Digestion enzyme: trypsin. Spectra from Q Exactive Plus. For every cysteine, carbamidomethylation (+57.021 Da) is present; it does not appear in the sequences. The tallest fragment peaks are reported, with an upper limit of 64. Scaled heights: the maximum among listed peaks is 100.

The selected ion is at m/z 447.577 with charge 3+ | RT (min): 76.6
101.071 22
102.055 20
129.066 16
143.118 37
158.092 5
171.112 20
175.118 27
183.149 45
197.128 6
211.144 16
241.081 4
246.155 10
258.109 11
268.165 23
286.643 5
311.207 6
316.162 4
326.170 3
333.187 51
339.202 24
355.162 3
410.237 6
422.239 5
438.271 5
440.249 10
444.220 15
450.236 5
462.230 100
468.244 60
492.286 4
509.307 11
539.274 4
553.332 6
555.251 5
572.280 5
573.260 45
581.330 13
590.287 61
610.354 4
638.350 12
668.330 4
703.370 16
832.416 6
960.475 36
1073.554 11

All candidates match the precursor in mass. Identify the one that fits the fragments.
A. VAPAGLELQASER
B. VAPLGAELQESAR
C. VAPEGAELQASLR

Option B: VAPLGAELQESAR. Matched ions (b and y): 11 for A, 14 for B and 4 for C.

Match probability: 0.99
Annotation:
ion	m/z
y1	175.118
y2	246.155
y3	333.187
y4	462.230
y5	590.287
y6	703.370
y7	832.416
y9	960.475
y10	1073.554
b2	171.112
b3	268.165
b5	438.271
b6	509.307
b7	638.350
y1-NH3	158.092
y3-NH3	316.162
y4-H2O	444.220
y5-H2O	572.280
y5-NH3	573.260
y5-H2O++	286.643
a2	143.118
a7	610.354
int GA	129.066
int PL-CO	183.149
int PL	211.144
int QE	258.109
int APLG	339.202
int PLGAE	468.244
int PLGAEL	581.330
imm(Q)	101.071
imm(E)	102.055